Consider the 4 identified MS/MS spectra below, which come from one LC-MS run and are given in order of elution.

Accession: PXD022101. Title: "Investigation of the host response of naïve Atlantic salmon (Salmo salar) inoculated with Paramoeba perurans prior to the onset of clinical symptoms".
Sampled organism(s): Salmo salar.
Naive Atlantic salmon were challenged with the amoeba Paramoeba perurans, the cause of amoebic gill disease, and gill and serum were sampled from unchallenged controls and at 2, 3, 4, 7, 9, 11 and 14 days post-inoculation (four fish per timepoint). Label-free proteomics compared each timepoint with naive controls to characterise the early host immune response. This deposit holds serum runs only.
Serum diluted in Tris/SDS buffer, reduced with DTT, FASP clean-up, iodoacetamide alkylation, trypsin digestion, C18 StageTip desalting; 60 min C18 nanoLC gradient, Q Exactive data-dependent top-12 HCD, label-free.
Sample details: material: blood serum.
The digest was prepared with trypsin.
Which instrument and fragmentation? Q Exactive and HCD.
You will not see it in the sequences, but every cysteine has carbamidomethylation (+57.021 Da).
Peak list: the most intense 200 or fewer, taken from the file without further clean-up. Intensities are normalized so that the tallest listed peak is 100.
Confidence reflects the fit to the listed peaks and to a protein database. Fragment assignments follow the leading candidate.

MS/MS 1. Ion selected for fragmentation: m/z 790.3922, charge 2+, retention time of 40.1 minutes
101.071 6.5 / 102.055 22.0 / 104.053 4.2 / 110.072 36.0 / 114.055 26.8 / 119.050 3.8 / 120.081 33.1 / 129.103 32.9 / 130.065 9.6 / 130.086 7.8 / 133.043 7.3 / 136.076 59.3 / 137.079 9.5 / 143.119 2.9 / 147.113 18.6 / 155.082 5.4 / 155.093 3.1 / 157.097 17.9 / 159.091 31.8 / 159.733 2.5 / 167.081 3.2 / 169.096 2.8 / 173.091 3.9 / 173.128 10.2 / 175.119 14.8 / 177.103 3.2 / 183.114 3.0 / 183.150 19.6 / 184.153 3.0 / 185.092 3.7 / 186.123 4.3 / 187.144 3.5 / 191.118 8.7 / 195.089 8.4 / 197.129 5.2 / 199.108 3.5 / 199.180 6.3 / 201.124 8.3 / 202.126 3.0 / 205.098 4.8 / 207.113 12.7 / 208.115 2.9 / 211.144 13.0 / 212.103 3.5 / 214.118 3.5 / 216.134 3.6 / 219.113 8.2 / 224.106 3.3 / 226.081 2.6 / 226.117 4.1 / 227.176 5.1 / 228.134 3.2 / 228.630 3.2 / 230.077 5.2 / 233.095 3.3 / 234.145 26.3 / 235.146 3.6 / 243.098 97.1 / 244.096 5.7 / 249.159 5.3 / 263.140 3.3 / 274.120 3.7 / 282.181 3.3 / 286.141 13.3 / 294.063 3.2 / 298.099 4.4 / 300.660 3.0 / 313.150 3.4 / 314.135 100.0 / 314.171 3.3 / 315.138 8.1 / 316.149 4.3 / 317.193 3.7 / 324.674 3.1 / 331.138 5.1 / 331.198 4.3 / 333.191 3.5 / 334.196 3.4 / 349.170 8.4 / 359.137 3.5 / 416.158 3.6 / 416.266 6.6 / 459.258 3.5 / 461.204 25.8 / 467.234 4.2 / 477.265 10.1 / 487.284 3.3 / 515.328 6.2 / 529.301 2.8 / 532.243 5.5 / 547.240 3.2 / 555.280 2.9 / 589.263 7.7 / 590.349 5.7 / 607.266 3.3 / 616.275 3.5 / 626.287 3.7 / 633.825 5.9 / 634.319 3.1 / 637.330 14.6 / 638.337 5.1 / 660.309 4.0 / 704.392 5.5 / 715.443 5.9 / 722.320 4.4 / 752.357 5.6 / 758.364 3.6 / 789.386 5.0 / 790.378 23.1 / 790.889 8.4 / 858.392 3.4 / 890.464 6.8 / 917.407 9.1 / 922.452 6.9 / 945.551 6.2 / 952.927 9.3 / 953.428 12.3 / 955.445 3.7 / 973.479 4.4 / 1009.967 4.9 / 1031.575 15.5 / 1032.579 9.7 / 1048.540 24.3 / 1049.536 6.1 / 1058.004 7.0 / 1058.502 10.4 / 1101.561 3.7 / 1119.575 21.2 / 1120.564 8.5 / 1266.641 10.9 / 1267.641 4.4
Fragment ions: 102.055 (imm(E)), 114.055 (b1), 120.081 (imm(F)), 129.103 (y1-H2O), 130.086 (y1-NH3), 147.113 (y1), 159.091 (imm(W)), 191.118 (int AF-CO), 216.134 (y2-H2O), 219.113 (int AF), 228.134 (int NL), 234.145 (y2), 235.146 (y2 13C), 243.098 (b2), 286.141 (a3), 314.135 (b3), 315.138 (b3 13C), 349.170 (y3), 459.258 (y4-H2O), 461.204 (b4), 477.265 (y4), 532.243 (b5), 589.263 (b6), 590.349 (y5), 633.825 (y11++), 704.392 (y6), 858.392 (b8-H2O), 890.464 (y7), 1048.540 (y9), 1049.536 (y9 13C), 1101.561 (y10-H2O), 1119.575 (y10), 1266.641 (y11), 1267.641 (y11 13C)
Putative IDs:
1. (ac)-AEAFAGTWNLKDSK, 0.99

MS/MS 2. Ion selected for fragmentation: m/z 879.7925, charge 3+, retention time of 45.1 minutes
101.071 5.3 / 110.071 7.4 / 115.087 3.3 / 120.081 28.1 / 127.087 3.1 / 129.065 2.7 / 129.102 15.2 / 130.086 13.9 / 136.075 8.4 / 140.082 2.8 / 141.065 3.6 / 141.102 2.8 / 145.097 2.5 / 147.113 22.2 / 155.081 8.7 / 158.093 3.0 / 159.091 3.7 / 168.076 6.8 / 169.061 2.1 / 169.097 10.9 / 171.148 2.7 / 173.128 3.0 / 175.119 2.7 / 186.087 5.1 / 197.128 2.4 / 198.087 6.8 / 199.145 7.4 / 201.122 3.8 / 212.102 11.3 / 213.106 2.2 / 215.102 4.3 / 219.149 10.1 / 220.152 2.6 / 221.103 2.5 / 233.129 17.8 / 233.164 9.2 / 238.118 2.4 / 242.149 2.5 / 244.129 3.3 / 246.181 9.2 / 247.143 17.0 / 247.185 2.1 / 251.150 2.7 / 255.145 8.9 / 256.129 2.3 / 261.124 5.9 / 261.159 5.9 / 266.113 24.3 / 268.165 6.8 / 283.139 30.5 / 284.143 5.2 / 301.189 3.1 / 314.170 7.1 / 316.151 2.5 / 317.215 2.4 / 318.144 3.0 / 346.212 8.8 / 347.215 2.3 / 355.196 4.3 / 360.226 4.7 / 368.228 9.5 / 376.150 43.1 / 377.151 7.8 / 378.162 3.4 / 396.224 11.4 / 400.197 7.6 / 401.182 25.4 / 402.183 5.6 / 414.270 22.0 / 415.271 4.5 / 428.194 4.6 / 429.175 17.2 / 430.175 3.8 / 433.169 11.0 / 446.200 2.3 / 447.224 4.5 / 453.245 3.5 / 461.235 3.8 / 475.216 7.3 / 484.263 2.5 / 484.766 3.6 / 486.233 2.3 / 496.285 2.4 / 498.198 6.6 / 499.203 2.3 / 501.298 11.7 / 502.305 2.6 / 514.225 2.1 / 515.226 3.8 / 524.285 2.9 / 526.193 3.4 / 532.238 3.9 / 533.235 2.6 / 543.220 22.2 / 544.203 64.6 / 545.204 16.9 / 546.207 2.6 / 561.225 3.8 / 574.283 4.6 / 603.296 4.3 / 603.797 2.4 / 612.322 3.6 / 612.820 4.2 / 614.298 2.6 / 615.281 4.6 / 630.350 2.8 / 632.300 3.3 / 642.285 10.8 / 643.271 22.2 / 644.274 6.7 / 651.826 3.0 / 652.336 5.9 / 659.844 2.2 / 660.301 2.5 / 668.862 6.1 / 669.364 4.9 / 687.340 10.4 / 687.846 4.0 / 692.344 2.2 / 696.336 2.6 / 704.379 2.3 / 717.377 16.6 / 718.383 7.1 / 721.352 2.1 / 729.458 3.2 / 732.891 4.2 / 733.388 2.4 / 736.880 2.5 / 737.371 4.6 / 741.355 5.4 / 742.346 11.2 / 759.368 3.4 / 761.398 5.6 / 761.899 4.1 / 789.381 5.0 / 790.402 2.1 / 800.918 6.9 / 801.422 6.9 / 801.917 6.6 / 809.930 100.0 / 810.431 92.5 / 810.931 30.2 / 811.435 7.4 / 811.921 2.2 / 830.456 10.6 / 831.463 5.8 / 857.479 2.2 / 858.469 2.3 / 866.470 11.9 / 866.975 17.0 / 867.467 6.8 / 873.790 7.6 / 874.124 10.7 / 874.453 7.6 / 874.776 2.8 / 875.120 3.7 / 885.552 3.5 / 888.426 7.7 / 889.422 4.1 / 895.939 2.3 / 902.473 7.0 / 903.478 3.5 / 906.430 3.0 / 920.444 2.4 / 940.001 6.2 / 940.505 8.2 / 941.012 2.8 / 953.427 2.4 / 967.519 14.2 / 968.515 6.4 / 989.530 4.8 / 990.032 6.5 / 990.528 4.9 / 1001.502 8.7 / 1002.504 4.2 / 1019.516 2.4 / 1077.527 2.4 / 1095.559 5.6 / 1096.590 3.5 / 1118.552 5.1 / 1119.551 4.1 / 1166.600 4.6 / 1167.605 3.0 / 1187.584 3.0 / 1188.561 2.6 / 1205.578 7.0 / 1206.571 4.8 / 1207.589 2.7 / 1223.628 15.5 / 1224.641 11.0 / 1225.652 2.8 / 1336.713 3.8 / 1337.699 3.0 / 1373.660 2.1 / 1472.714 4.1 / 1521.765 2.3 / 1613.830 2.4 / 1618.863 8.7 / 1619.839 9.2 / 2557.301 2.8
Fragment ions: 101.071 (a1), 110.071 (imm(H)), 120.081 (imm(F)), 127.087 (int GP-CO), 129.065 (int GA), 129.102 (y1-H2O), 130.086 (y1-NH3), 136.075 (imm(Y)), 141.102 (int PA-CO), 147.113 (y1), 155.081 (int GP), 158.093 (a2), 168.076 (b2-H2O), 169.061 (b2-NH3), 169.097 (int PA), 171.148 (int VV-CO), 173.128 (int LS-CO), 186.087 (b2), 199.145 (int VV), 201.122 (int LS), 212.102 (int PGG), 213.106 (int PGG 13C), 215.102 (int DV), 219.149 (int VF-CO), 220.152 (int VF-CO 13C), 233.129 (int PY-CO), 233.164 (int FL-CO), 238.118 (int SPA-H2O), 242.149 (y5-H2O++), 246.181 (y2), 247.143 (int VF), 247.185 (y2 13C), 251.150 (y5++), 255.145 (a3), 256.129 (int SPA), 261.124 (int PY), 261.159 (int FL), 266.113 (b3-NH3), 268.165 (int LPG), 283.139 (b3), 284.143 (b3 13C), 314.170 (int DVV), 317.215 (y3), 318.144 (int GPY), 346.212 (int VVF), 347.215 (int VVF 13C), 355.196 (int SPAV), 360.226 (int VFL), 376.150 (int PYD), 377.151 (int PYD 13C), 378.162 (int YDV), 396.224 (int PGGAL), 414.270 (y4), 415.271 (y4 13C), 428.194 (b4-H2O), 429.175 (b4-NH3), 430.175 (b4-NH3 13C), 433.169 (int GPYD), 446.200 (b4), 453.245 (int PGGALG), 461.235 (int DVVF), 475.216 (int PYDV), 484.263 (y9++), 501.298 (y5), 502.305 (y5 13C), 533.235 (a5), 543.220 (b5-H2O), 544.203 (b5-NH3), 545.204 (b5-NH3 13C), 546.207 (b5-NH3 13C2), 561.225 (b5), 574.283 (int PYDVV), 612.322 (y12++), 612.820 (y12++ 13C), 630.350 (y6), 632.300 (a6), 642.285 (b6-H2O), 643.271 (b6-NH3), 644.274 (b6-NH3 13C), 660.301 (b6), 668.862 (y13++), 669.364 (y13++ 13C), 704.379 (y14++), 717.377 (y7), 718.383 (y7 13C), 721.352 (int PYDVVF), 732.891 (y15++), 733.388 (y15++ 13C), 741.355 (b7-H2O), 742.346 (b7-NH3), 759.368 (b7), 761.398 (y16++), 761.899 (y16++ 13C), 800.918 (y17-H2O++), 801.422 (y17-H2O++ 13C), 801.917 (y17-H2O++ 13C2), 809.930 (y17++), 810.431 (y17++ 13C), 810.931 (y17++ 13C2), 811.435 (y17++ 13C3), 830.456 (y8), 831.463 (y8 13C), 857.479 (y18-H2O++), 866.470 (y18++), 866.975 (y18++ 13C), 873.790 (p-H2O+++), 874.124 (p-H2O+++ 13C), 874.453 (p-H2O+++ 13C2), 888.426 (b8-H2O), 889.422 (b8-H2O 13C), 895.939 (b18-NH3++), 906.430 (b8), 940.001 (y19++), 940.505 (y19++ 13C), 941.012 (y19++ 13C2), 967.519 (y9), 968.515 (y9 13C), 989.530 (y20++), 990.032 (y20++ 13C), 990.528 (y20++ 13C2), 1001.502 (b9-H2O), 1002.504 (b9-H2O 13C), 1019.516 (b9), 1095.559 (y10), 1096.590 (y22++), 1166.600 (y11), 1167.605 (y11 13C), 1187.584 (b24-H2O++), 1223.628 (y12), 1224.641 (y12 13C), 1225.652 (y12 13C2), 1336.713 (y13), 1618.863 (y17)
Putative IDs:
1. QGPYDVVFLPGGALGAQHLSESPAVK, 0.99

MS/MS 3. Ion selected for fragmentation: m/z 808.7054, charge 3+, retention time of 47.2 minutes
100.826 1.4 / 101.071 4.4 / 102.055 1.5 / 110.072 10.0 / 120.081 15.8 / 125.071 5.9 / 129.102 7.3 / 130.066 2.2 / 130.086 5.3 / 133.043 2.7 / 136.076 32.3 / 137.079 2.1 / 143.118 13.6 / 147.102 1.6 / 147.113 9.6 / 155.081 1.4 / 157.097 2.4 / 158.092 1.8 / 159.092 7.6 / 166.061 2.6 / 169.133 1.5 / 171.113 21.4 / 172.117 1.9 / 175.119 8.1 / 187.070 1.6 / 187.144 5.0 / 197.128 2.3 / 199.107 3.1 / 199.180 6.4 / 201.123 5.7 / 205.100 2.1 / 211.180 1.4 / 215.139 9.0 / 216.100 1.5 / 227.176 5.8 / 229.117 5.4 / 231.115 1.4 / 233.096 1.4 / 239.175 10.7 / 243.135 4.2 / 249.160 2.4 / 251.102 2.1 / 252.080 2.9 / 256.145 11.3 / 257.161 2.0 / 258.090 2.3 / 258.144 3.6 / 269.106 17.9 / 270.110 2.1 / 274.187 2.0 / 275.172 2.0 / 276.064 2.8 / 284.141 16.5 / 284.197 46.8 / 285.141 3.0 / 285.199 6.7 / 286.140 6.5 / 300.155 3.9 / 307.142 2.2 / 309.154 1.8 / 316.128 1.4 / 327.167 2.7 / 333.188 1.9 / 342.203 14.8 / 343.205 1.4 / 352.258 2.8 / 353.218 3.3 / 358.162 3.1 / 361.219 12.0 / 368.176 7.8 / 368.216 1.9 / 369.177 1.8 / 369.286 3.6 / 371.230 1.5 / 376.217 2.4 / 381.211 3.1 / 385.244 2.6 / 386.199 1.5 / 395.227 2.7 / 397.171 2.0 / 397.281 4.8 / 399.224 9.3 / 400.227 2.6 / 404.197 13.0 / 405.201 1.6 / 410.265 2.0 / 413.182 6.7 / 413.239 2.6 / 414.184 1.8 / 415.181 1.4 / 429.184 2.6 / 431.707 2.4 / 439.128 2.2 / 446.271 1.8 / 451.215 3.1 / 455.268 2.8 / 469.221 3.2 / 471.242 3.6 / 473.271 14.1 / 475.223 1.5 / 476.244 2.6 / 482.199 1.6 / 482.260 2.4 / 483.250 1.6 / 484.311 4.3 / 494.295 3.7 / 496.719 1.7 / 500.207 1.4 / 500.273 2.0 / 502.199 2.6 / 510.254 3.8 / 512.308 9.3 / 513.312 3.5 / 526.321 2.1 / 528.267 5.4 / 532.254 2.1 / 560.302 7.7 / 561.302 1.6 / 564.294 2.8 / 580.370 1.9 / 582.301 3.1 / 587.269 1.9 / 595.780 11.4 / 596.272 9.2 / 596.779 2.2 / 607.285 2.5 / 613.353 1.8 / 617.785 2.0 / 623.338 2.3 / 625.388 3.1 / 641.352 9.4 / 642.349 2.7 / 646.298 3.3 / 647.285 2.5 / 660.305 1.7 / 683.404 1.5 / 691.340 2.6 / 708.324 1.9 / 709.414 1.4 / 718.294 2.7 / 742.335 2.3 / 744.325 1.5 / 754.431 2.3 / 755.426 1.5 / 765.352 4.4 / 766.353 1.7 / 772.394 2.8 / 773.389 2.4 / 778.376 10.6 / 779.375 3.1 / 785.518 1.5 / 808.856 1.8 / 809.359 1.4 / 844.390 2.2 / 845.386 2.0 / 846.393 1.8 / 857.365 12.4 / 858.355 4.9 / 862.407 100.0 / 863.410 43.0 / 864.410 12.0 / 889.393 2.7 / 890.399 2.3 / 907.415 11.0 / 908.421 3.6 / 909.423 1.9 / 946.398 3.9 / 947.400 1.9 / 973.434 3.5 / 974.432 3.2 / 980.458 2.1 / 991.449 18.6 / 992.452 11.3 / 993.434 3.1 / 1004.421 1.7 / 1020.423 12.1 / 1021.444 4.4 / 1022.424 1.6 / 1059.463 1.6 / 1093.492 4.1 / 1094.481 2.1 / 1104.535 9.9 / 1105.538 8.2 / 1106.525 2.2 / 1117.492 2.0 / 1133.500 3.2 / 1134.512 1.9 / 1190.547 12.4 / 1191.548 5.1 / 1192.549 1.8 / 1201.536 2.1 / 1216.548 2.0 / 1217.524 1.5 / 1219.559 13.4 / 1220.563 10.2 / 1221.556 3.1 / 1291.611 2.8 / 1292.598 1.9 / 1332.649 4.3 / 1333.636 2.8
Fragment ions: 101.071 (imm(Q)), 102.055 (imm(E)), 110.072 (imm(H)), 129.102 (y1-H2O), 130.086 (y1-NH3), 133.043 (imm(C(cam))), 136.076 (imm(Y)), 137.079 (imm(Y) 13C), 147.113 (y1), 159.092 (imm(W)), 257.161 (y2-H2O), 258.144 (y2-NH3), 269.106 (b2), 270.110 (b2 13C), 275.172 (y2), 286.140 (int SPT), 309.154 (int PTQ-H2O), 327.167 (int PTQ), 368.176 (b3), 369.177 (b3 13C), 376.217 (y3), 413.182 (int PWE), 414.184 (int PWE 13C), 429.184 (b7++), 439.128 (int CDY), 451.215 (b4-H2O), 469.221 (b4), 473.271 (y4), 560.302 (y5), 561.302 (y5 13C), 564.294 (b5-H2O), 582.301 (b5), 587.269 (y10-NH3++), 595.780 (y10++), 617.785 (b10++), 646.298 (y11++), 691.340 (y6), 742.335 (b6), 778.376 (y7), 779.375 (y7 13C), 857.365 (b7), 889.393 (y8-H2O), 890.399 (y8-H2O 13C), 907.415 (y8), 908.421 (y8 13C), 909.423 (y8 13C2), 1020.423 (b8), 1093.492 (y9), 1133.500 (b9), 1134.512 (b9 13C), 1190.547 (y10), 1191.548 (y10 13C), 1192.549 (y10 13C2), 1216.548 (b10-H2O), 1291.611 (y11)
Putative IDs:
1. MHVTLCDYITPWESMSPTQK, 0.99
Looks chimeric with: GLLLDLEPGTMDSVR, charge 2, m/z 808.42; its peaks: 171.113 (b2), 175.119 (y1), 274.187 (y2), 284.197 (b3), 361.219 (y3), 397.281 (b4), 476.244 (y4), 512.308 (b5), 607.285 (y5), 625.388 (b6), 754.431 (b7), 765.352 (y7), 862.407 (y8), 991.449 (y9), 1104.535 (y10), 1219.559 (y11), 1332.649 (y12)

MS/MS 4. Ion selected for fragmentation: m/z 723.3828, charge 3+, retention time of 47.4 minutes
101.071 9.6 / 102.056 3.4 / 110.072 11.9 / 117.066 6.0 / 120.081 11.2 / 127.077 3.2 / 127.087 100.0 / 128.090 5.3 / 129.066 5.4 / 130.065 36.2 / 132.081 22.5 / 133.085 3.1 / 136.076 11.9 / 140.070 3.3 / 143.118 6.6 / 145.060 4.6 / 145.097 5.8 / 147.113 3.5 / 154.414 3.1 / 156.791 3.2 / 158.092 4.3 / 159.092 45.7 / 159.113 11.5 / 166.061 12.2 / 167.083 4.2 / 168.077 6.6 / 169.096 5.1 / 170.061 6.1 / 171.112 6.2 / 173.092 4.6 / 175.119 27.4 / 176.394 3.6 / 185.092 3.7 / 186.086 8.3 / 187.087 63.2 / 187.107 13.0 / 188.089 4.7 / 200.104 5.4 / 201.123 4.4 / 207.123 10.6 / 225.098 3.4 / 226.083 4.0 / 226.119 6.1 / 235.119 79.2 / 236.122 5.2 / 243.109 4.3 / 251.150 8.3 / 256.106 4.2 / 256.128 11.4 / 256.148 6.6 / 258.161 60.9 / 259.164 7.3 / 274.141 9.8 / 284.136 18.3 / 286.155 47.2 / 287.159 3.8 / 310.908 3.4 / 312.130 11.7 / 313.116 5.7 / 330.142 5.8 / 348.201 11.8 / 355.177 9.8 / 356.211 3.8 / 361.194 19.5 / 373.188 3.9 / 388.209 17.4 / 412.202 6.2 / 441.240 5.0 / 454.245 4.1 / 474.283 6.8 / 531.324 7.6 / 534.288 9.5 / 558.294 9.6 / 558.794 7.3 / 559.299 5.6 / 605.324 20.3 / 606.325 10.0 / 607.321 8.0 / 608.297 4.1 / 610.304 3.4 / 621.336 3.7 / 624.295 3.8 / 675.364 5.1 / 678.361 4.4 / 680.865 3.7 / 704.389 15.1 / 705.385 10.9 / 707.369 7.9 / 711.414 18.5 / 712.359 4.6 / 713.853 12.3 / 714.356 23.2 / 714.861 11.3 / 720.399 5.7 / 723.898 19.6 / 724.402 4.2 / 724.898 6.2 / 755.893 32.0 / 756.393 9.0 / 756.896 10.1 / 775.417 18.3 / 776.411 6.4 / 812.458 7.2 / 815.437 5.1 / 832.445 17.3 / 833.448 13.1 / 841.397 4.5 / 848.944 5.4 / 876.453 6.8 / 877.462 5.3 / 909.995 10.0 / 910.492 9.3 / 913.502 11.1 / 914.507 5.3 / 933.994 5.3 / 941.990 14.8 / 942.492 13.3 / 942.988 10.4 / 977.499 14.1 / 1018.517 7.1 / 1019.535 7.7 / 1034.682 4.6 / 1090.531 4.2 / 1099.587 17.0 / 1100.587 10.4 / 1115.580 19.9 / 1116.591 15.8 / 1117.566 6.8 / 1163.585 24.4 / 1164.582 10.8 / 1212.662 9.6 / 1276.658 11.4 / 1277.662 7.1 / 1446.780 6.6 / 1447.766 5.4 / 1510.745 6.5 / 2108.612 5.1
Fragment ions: 110.072 (imm(H)), 158.092 (y1-NH3), 159.092 (imm(W)), 175.119 (y1), 256.128 (int SVS-H2O), 258.161 (a2), 259.164 (a2 13C), 274.141 (int SVS), 286.155 (b2), 287.159 (b2 13C), 348.201 (int PHL), 355.177 (b3-H2O), 356.211 (y7-CH4SO++), 373.188 (b3), 388.209 (y7++), 454.245 (b4-H2O), 531.324 (y5), 675.364 (y12-CH4SO++), 678.361 (y6), 707.369 (y12++), 711.414 (y7-CH4SO), 723.898 (y13-CH4SO++), 724.402 (y13-CH4SO++ 13C), 724.898 (y13-CH4SO++ 13C2), 755.893 (y13++), 756.393 (y13++ 13C), 756.896 (y13++ 13C2), 775.417 (y7), 812.458 (y8-CH4SO), 848.944 (y15++), 876.453 (y8), 877.462 (y8 13C), 909.995 (y17-CH4SO++), 910.492 (y17-CH4SO++ 13C), 941.990 (y17++), 942.492 (y17++ 13C), 942.988 (y17++ 13C2), 977.499 (y9), 1099.587 (y10-CH4SO), 1100.587 (y10-CH4SO 13C), 1163.585 (y10), 1164.582 (y10 13C), 1276.658 (y11), 1277.662 (y11 13C), 1446.780 (y13-CH4SO)
Putative IDs:
1. VWSVSVPHLWTTPM(ox)GISVR, 0.99
Looks chimeric with: QGGSPWQVMIWR, charge 2, m/z 722.86; its peaks: 186.086 (b2), 243.109 (b3), 330.142 (b4), 474.283 (y3), 605.324 (y4), 704.389 (y5), 832.445 (y6), 1115.580 (y8)